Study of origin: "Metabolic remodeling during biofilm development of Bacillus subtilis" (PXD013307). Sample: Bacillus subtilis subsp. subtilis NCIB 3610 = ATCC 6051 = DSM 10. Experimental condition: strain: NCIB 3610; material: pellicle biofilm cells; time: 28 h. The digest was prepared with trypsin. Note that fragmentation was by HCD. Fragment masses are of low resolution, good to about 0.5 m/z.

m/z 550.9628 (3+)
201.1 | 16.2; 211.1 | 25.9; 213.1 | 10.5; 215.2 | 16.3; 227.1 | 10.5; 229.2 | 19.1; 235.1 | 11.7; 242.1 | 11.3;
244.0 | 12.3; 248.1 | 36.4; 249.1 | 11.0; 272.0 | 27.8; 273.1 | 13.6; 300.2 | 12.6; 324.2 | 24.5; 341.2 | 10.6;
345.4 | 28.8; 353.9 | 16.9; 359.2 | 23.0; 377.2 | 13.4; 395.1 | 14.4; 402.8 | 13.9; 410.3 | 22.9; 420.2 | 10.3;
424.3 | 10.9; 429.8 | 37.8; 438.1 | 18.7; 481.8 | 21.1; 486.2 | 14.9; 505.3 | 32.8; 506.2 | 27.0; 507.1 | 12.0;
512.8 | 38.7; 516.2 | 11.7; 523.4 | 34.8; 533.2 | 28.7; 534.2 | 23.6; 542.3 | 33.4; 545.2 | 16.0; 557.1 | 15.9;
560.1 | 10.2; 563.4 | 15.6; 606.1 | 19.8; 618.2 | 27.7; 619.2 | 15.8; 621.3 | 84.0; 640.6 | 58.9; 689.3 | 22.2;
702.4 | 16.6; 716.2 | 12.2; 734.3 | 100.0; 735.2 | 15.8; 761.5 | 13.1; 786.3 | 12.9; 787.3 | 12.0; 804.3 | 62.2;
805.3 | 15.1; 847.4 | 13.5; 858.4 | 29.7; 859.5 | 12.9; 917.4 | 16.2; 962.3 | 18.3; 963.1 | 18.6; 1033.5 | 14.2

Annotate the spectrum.
y2 +TK at 248.1, y3 +E at 377.2, y4 +K at 505.3, y5 +I at 618.2, y6 +A at 689.3, y6(2+) at 345.4, y7 +D at 804.3, y7(2+) at 402.8, y8 +L at 917.4, y13(3+) at 512.8, b5 at 621.3, b6 +L at 734.3, b7 +L at 847.4, b7(2+) at 424.3, b8 +D at 962.3, b8(2+) at 481.8, b9 +A at 1033.5, b12(2+) +IKE at 702.4, y3-18 at 359.2, a2 at 235.1, precursor-18(3+) at 545.2, b6 M+1 at 735.2, y7 M+1 at 805.3

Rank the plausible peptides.
  DFRSDLLDAIKETK [99%]

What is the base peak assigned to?
The peak at m/z 734.3 is the ion b6, which here means the first 6 residues (DFRSDL), charge 1+.

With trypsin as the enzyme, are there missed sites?
Count: 2. Location: after R3 and K11.

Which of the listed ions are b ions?
b5, b6, b7, b8, b9 and b12.